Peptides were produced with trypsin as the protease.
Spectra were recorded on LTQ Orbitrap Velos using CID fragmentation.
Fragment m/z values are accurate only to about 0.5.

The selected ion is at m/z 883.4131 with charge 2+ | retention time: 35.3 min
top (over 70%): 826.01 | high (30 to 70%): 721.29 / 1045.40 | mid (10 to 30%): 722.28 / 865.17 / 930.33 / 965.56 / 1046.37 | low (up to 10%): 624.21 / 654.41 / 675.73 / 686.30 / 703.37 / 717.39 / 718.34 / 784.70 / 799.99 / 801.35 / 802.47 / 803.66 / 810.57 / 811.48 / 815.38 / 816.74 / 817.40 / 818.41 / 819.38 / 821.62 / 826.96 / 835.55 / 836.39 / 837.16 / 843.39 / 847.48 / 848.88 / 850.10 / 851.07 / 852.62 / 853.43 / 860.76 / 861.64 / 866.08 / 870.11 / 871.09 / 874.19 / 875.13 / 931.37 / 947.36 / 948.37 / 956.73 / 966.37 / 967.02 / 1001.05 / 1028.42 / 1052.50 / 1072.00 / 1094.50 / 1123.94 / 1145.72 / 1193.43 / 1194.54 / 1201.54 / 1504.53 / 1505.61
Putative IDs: {"DSTIRVEEN[Deamidated]GVSSESR": 0.99}
Modified residues: deamidation on N9; Formula: C69H116N22O32; Error: -0.5 ppm; Matched intensity: 69%; Cleavages seen: 8 of 15; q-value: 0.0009; Neutral mass: 1764.812 Da; Stretches of unproven order: S2-R5, G10-V11, S12-E14, S15-R16
Fragment annotation: 721.29 y7; 836.39 y8 +N[Deamidated]; 965.56 y9 +E; 1094.50 y10 +E; 1193.43 y11 +V; 826.01 y15^2; 801.35 b7; 930.33 b8 +E; 1045.40 b9 +N[Deamidated]; 1201.54 b11 +GV; 1504.53 b14 +SSE; 703.37 y7-H2O; 947.36 y9-H2O; 654.41 b6-H2O; 1028.42 b9-NH3; 722.28 y7 isotope; 931.37 b8 isotope; 966.37 y9 isotope; 1046.37 b9 isotope; 1194.54 y11 isotope; 1505.61 b14 isotope